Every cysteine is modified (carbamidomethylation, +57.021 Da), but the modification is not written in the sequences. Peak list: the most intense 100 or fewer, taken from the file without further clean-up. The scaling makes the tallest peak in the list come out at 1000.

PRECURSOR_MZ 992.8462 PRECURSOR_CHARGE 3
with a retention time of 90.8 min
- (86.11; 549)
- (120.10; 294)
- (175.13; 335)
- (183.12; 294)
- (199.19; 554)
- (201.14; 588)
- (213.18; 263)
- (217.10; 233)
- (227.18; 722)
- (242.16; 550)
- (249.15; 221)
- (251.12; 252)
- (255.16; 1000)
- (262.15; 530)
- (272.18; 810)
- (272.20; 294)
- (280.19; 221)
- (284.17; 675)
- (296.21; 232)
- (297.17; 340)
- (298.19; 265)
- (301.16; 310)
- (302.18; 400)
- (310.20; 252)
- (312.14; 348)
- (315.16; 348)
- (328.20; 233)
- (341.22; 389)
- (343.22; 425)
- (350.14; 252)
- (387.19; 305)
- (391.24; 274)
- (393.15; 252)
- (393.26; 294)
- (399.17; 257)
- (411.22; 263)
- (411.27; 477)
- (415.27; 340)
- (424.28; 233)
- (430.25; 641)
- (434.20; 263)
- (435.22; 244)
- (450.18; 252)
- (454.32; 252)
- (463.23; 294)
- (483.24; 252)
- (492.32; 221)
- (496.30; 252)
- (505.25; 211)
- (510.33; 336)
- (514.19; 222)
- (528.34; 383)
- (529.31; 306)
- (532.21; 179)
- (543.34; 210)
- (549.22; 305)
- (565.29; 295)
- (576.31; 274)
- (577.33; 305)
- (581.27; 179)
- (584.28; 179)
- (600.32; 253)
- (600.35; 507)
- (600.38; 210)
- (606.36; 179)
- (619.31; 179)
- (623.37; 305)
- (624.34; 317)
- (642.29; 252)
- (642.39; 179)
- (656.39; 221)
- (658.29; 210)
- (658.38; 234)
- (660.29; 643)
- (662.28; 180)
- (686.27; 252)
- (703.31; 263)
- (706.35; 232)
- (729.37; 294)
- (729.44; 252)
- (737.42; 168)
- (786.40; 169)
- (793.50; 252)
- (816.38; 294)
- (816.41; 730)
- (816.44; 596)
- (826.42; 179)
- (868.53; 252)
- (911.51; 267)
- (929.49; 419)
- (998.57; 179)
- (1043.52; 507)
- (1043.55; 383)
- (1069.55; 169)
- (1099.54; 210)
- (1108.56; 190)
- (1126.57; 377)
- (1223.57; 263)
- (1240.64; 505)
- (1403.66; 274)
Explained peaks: a2 at 199.19, b2 at 227.18, y2 at 272.18, ISN internal at 315.16, VLQ internal at 341.22, y3 at 343.22, SEAV internal at 387.19, b4-H2O at 411.27, y4 at 430.25, b5-H2O at 510.33, b5 at 528.34, y5 at 529.31, y6 at 600.35, y7 at 729.37, y8 at 816.41, b8 at 868.53, y9-H2O at 911.51, y9 at 929.49, y10 at 1043.55, y12-CH4SO at 1240.64
Top hit: IITTVLQVISNVIDYNM[Oxidation]NISEAVSAPR
Match probability: 0.90
Monoisotopic mass: 2975.5638 Da | Precursor error: -15.8 ppm | Intensity explained: 28% | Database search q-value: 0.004 | Order not fixed by the main ion series: T3-V5, L6-V8, I9-M17, P26-R27

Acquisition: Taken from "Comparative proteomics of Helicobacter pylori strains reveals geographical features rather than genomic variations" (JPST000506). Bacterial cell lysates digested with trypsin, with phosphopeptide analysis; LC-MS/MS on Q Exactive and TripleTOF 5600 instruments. Conditions of this sample: organism: Helicobacter pylori. The proteins underwent trypsin digestion.